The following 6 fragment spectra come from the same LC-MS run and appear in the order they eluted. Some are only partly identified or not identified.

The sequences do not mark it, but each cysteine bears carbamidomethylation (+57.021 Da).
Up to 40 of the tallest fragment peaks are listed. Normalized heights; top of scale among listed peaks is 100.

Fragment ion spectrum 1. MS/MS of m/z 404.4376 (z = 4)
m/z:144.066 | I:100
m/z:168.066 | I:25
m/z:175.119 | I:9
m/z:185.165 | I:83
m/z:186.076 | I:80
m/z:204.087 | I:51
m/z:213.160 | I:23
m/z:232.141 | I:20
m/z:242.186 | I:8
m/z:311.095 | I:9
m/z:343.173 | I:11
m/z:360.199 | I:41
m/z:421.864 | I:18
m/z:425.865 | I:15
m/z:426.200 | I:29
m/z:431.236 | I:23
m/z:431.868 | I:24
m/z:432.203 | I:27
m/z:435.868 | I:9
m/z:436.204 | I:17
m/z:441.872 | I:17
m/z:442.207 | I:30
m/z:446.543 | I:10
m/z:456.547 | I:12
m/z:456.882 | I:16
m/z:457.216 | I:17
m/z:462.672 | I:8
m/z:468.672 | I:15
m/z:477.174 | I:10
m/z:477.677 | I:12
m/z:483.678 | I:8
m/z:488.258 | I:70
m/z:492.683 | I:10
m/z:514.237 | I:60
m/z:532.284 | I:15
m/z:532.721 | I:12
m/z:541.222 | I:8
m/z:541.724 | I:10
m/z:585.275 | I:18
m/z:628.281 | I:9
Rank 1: MAST[HexNAc]S[HexNAc]DKGAQGR
How sure: doubtful, 15%
Not ruled out: MAS[HexNAc]T[HexNAc]SDKGAQGR, doubtful, 10%; MAS[HexNAc]TS[HexNAc]DKGAQGR, doubtful, 10%; other, leaning, 65%
Observed mass: 1613.721 Da
What each peak is for the leading candidate:
175.119: y1
232.141: y2
343.173: y3-NH3
360.199: y3
431.236: y4
488.258: y5

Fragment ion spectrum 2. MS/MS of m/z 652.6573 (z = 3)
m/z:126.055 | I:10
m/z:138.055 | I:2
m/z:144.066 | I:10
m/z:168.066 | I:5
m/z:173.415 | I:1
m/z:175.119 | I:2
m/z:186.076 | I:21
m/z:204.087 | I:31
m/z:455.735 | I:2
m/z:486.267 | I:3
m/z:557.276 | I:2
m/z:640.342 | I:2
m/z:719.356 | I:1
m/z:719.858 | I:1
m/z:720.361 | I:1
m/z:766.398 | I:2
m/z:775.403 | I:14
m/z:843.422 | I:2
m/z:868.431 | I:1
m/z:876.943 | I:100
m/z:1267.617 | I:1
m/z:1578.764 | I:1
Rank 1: RVPS[HexNAc]EAPPT[HexNAc]EVPDR
How sure: doubtful, 35%
Not ruled out: other, leaning, 65%
Observed mass: 1954.950 Da
What each peak is:
175.119: y1
486.267: y4
557.276: y8++
843.422: b6

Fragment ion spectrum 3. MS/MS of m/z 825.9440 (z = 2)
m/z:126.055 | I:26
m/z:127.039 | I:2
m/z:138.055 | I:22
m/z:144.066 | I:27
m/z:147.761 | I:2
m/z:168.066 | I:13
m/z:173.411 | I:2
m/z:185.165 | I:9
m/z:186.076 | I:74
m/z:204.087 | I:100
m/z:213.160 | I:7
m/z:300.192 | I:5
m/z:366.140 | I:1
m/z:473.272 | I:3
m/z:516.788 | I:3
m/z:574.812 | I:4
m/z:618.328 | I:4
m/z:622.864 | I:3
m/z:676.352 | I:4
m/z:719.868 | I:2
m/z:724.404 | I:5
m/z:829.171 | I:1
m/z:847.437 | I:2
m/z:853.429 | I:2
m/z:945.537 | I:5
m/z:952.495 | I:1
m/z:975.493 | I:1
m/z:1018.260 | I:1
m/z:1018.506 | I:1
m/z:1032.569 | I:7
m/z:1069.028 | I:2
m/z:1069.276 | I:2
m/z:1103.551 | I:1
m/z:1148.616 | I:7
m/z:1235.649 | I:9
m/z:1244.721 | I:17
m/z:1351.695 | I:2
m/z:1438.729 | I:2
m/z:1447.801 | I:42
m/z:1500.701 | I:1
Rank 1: unassigned
Observed mass: 1649.873 Da

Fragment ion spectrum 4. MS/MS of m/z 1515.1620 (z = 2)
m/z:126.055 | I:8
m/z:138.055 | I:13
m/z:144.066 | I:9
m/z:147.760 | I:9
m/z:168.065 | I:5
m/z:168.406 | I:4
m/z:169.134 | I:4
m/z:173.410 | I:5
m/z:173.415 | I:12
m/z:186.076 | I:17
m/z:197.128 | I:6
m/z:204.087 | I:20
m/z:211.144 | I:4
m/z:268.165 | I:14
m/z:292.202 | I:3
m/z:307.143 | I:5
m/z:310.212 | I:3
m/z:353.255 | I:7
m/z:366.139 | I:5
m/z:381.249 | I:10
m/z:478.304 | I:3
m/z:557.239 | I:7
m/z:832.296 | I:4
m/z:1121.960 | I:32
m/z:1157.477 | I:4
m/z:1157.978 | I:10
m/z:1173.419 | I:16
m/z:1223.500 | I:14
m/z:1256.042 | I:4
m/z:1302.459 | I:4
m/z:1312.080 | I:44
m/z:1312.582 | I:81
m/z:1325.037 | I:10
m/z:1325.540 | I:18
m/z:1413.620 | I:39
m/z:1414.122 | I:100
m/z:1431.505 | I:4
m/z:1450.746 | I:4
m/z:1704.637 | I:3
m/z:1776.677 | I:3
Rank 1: IPVAPPT[HexNAc]T[HexNAc]AASSVEEPEDCDSYCK
How sure: doubtful, 30%
Not ruled out: other, leaning, 70%
Observed mass: 3028.309 Da
What each peak is:
211.144: b2
292.202: b3-H2O
307.143: y2
310.212: b3
353.255: a4
381.249: b4
478.304: b5
557.239: y4
832.296: y6
1173.419: y9
1302.459: y10
1325.037: y20++
1325.540: y20++ iso1
1431.505: y11
1704.637: y14

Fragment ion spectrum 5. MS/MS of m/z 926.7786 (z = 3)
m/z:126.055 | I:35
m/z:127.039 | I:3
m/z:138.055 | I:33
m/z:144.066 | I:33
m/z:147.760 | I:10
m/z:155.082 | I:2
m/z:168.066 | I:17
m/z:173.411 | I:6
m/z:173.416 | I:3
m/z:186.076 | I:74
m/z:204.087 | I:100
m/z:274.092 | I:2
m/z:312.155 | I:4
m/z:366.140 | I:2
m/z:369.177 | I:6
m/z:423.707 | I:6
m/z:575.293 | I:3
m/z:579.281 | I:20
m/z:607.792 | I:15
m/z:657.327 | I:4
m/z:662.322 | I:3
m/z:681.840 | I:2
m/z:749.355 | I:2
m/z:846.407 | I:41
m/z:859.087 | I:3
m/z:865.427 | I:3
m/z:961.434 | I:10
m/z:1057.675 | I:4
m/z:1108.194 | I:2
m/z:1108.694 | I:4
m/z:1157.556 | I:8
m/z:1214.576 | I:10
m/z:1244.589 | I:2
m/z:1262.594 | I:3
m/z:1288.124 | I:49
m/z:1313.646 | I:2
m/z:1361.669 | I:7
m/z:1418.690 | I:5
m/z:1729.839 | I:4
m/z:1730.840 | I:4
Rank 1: AGSPT[HexNAc]APVHDESLVGPVDPSSGQQSR
How sure: doubtful, 15%
Not ruled out: AGS[HexNAc]PTAPVHDESLVGPVDPSSGQQSR, doubtful, 15%; AGSPTAPVHDES[HexNAc]LVGPVDPSSGQQSR, doubtful, 10%; other, tentative, 60%
Observed mass: 2777.314 Da
What each peak is for the leading candidate:
312.155: internal PVD
369.177: internal GPVD
423.707: y8++
575.293: y5
579.281: y11++
607.792: y12++
657.327: y13++
662.322: y6
749.355: y7
846.407: y8
961.434: y9
1157.556: y11
1214.576: y12
1313.646: y13

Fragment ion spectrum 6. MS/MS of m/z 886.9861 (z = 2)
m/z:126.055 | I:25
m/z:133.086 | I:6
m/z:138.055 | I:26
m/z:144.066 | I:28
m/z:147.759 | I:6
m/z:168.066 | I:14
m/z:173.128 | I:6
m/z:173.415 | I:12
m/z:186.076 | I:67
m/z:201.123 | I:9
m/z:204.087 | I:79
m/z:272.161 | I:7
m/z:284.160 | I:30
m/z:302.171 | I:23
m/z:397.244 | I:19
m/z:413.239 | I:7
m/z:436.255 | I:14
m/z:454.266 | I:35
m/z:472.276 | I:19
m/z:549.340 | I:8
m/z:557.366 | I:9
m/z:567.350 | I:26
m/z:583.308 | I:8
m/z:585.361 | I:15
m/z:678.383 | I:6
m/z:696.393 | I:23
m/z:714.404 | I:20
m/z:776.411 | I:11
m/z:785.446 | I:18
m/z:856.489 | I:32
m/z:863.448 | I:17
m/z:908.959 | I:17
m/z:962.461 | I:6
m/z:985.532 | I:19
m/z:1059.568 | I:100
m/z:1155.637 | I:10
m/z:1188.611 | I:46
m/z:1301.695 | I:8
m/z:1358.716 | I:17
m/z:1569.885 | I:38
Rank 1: SLTLGIEPVSPT[HexNAc]SLR
How sure: tentative, 45%
Not ruled out: SLTLGIEPVSPTS[HexNAc]LR, doubtful, 35%; other, doubtful, 20%
Protein: Vasorin (VASN, Q6EMK4)
Observed mass: 1771.958 Da
What each peak is for the leading candidate:
173.128: a2
201.123: b2
272.161: internal TLG
284.160: b3-H2O
302.171: b3
397.244: b4-H2O
413.239: internal LGIE
454.266: b5-H2O
472.276: b5
557.366: a6
567.350: b6-H2O
585.361: b6
696.393: b7-H2O
714.404: b7
776.411: y5
863.448: y6
1059.568: y8
1188.611: y9
1301.695: y10
1358.716: y11

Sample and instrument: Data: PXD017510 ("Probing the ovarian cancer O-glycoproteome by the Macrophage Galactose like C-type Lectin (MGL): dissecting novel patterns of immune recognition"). Organism of origin: Homo sapiens. Sample conditions: strain: OVCAR-3; material: secretome (conditioned culture medium); genotype: COSMC knockout (SimpleCell); medium: RPMI 1640 with 10% fetal calf serum; health: ovarian cancer; extract: VVA lectin weak affinity chromatography Tn-glycopeptide enrichment. Protein cleavage by trypsin. Mass spectrometer: Orbitrap Fusion. Fragmentation method: HCD.